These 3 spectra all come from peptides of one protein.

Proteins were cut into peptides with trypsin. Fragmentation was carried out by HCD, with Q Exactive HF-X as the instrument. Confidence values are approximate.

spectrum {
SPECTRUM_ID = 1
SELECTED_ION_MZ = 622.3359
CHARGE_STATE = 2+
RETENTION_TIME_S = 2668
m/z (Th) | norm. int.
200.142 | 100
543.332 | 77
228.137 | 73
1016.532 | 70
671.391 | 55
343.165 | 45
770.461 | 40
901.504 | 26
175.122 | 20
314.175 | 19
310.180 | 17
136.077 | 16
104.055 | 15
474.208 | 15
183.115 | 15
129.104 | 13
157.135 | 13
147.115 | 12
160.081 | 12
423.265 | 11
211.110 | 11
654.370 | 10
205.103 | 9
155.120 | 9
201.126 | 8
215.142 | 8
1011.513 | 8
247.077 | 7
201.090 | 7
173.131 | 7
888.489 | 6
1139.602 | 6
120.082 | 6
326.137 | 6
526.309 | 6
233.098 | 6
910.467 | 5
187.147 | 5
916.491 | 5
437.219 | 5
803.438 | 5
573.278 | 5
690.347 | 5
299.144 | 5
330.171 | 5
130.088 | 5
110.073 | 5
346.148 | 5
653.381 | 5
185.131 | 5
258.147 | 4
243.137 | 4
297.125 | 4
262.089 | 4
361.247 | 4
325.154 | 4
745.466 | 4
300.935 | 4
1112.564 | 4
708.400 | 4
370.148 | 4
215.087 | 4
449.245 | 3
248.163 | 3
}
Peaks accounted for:
- 175.122: y1
- 543.332: y5
- 671.391: y6
- 770.461: y7
- 901.504: y8
- 1016.532: y9
- 228.137: b2
- 343.165: b3
- 474.208: b4
- 573.278: b5
- 526.309: y5-NH3
- 653.381: y6-H2O
- 654.370: y6-NH3
- 211.110: b2-NH3
- 325.154: b3-H2O
- 326.137: b3-NH3
- 200.142: a2
- 157.135: internal AI-CO
- 185.131: internal AI
- 247.077: internal DM
- 346.148: internal DMV
- 104.055: imm M
Best hit: NLDMVQPSAIR
ID confidence: 99%

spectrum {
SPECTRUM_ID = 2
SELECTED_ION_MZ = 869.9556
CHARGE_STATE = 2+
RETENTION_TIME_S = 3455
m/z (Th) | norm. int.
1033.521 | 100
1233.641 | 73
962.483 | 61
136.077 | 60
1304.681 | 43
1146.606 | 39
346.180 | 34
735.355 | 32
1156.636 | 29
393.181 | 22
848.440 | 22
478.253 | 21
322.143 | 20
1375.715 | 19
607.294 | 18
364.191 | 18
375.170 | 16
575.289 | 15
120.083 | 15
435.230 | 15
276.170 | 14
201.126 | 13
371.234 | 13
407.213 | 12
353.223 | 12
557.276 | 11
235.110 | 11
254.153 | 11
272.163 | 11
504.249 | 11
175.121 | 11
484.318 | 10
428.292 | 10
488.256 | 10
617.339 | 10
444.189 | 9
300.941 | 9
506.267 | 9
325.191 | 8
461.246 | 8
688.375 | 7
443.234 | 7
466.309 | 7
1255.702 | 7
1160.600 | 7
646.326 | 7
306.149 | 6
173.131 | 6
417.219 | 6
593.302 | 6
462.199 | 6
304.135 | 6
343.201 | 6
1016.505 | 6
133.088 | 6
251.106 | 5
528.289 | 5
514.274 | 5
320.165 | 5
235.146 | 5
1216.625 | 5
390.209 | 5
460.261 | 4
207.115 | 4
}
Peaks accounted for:
- 175.121: y1
- 276.170: y2
- 407.213: y3
- 478.253: y4
- 607.294: y5
- 735.355: y6
- 848.440: y7
- 962.483: y8
- 1033.521: y9
- 1146.606: y10
- 1233.641: y11
- 1304.681: y12
- 1375.715: y13
- 201.126: b2
- 364.191: b3
- 435.230: b4
- 506.267: b5
- 593.302: b6
- 346.180: b3-H2O
- 417.219: b4-H2O
- 488.256: b5-H2O
- 575.289: b6-H2O
- 688.375: b7-H2O
- 173.131: a2
- 207.115: internal YA-CO
- 235.110: internal YA
- 251.106: internal SY
- 254.153: internal ASL-H2O
- 272.163: internal ASL
- 304.135: internal AMT
- 306.149: internal YAA
- 322.143: internal SYA
- 343.201: internal AASL
- 393.181: internal SYAA
- 136.077: imm Y
Best hit: LSYAASLANLQEAMTR
ID confidence: 99%

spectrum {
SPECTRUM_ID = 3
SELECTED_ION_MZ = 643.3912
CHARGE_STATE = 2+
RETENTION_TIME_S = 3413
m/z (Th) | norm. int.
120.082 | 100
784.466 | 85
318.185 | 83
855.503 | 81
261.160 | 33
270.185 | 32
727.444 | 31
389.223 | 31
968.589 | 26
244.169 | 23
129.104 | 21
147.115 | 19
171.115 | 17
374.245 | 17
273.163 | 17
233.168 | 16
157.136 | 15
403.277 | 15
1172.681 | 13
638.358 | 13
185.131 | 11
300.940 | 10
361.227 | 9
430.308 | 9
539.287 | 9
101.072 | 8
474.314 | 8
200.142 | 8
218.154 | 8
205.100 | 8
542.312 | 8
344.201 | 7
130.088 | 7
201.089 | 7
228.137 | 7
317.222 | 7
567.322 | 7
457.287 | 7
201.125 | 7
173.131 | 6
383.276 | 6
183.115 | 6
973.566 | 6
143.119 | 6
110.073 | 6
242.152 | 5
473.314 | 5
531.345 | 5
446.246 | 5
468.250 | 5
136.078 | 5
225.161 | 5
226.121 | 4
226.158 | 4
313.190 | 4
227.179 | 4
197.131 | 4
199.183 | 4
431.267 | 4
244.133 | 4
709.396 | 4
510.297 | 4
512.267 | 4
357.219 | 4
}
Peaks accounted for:
- 147.115: y1
- 218.154: y2
- 317.222: y3
- 430.308: y4
- 727.444: y7
- 784.466: y8
- 855.503: y9
- 968.589: y10
- 1172.681: y12
- 171.115: b2
- 318.185: b3
- 431.267: b4
- 129.104: y1-H2O
- 130.088: y1-NH3
- 200.142: y2-H2O
- 201.125: y2-NH3
- 143.119: a2
- 403.277: a4
- 157.136: internal LA-CO
- 185.131: internal LA
- 201.089: internal AE
- 205.100: internal GF
- 226.121: internal AGP
- 242.152: internal LAG
- 389.223: internal GFLA
- 510.297: internal PAELV
- 120.082: imm F
Best hit: IGFLAGPAELVAK
ID confidence: 90%

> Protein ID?
Aminotransferase (KII88_07365, A0AB35G112, Leuconostoc gelidum).

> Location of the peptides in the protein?
NLDMVQPSAIR (15-25), IGFLAGPAELVAK (250-262), LSYAASLANLQEAMTR (372-387).

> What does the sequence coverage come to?
The protein has 398 residues and they cover 40 of them (10%).